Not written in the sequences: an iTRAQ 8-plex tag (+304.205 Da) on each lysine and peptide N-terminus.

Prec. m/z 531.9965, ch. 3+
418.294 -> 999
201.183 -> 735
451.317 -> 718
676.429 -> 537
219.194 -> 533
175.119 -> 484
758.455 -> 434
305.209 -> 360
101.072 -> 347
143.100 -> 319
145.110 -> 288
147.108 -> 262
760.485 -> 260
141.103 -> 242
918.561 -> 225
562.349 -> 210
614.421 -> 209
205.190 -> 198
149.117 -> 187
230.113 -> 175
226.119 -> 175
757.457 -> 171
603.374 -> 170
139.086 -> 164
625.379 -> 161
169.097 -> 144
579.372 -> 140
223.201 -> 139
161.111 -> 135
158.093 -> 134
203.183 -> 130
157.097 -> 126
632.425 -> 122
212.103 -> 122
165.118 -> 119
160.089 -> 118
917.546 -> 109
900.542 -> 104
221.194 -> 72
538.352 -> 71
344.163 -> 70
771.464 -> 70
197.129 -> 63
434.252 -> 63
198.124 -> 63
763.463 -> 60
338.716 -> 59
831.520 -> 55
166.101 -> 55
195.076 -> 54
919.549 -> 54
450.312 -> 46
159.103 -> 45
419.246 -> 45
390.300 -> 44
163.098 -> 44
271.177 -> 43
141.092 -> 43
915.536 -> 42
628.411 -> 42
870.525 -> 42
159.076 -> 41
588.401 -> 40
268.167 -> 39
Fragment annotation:
- 451.317: y1
- 579.372: y2
- 676.429: y3
- 338.716: y3 2+
- 763.463: y4
- 418.294: b1
- 632.425: b3
- 760.485: b4
- 831.520: b5
- 918.561: b6
- 562.349: y2-NH3
- 614.421: b3-H2O
- 900.542: b6-H2O
- 390.300: a1
- 101.072: immonium Q
- 305.209: intact tag
Peptide candidates: {"ILTQASPQK": "very strong, 99%"}
Elemental formula: C57[13C]14H124N18[15N]2O20
Calculated mass: 1592.9711 Da
Share of listed intensity explained: 38%
Bond coverage: 7 of 8
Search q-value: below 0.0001
Precursor neutral mass: 1592.968 Da
Order not fixed by the main ion series: L2-T3

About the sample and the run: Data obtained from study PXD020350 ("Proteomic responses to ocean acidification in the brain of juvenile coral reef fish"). The origin of the sample is Acanthochromis polyacanthus. Sample details: material: whole brain; time: juvenile, 5 weeks old; extract: protein, tryptic peptides, SCX fractionated; mixed channels: control and elevated CO2 (short-term, long-term, inter-generational) for sensitive and tolerant parental phenotypes. Digestion enzyme: trypsin. Acquired on Q Exactive HF.